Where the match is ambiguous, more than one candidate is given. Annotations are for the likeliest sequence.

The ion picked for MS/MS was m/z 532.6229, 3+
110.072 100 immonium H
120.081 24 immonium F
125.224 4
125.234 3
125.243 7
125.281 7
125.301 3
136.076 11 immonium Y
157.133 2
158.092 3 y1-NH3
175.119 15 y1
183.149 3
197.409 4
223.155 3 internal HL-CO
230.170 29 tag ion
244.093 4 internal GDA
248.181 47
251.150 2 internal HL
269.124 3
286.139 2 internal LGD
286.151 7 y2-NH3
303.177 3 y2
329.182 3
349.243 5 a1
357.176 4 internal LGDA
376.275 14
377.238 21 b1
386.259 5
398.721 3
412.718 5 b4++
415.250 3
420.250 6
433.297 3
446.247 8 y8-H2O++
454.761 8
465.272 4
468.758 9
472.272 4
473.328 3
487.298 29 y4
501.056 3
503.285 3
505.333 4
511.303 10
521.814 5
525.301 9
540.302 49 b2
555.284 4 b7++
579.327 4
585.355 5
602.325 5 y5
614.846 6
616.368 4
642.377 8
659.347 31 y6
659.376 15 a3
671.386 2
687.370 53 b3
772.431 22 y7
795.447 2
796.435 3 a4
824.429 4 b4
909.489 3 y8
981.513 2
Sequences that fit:
  [TMT6plex]-FYFHLGDALQR [secure, 99%]
Source protein: Un-named hu7910 (unm_hu7910, A0A8C5B562)
Organism: Gadus morhua
Residues the ladder does not order: A8-L9

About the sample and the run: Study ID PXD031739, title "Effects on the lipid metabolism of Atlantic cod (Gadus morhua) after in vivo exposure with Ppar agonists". Source organism: Gadus morhua. enzyme=trypsin. The fragmentation method was HCD, and the measurements were made on Q Exactive.